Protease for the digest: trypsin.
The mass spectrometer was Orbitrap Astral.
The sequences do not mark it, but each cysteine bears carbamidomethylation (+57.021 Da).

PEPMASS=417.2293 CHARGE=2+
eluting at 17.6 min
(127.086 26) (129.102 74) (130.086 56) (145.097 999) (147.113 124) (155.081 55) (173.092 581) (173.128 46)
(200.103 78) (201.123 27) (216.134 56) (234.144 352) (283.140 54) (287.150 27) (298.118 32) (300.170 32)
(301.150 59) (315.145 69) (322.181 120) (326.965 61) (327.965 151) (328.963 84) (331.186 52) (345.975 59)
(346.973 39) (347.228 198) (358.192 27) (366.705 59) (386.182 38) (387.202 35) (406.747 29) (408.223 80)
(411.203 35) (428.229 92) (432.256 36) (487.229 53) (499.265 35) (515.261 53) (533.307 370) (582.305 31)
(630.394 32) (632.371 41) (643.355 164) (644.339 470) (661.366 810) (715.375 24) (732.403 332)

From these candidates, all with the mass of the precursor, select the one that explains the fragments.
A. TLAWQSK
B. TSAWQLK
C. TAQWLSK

C; TAQWLSK. The matched b and y ions number 4 for A, 3 for B and 11 for C.

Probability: 99%
Annotated peaks:
  129.102 y1-H2O
  130.086 y1-NH3
  145.097 a2
  147.113 y1
  155.081 b2-H2O
  173.092 b2
  173.128 internal LS-CO
  200.103 internal AQ
  201.123 internal LS
  216.134 y2-H2O
  234.144 y2
  283.140 b3-H2O
  287.150 internal QW-CO
  300.170 internal WL
  301.150 b3
  315.145 internal QW
  322.181 y5-H2O++
  331.186 y5++
  347.228 y3
  358.192 y6-NH3++
  366.705 y6++
  386.182 internal AQW
  387.202 internal WLS
  408.223 precursor-H2O++
  428.229 internal QWL
  487.229 b4
  499.265 internal AQWL
  515.261 internal QWLS
  533.307 y4
  582.305 b5-H2O
  643.355 y5-H2O
  644.339 y5-NH3
  661.366 y5
  715.375 y6-NH3
  732.403 y6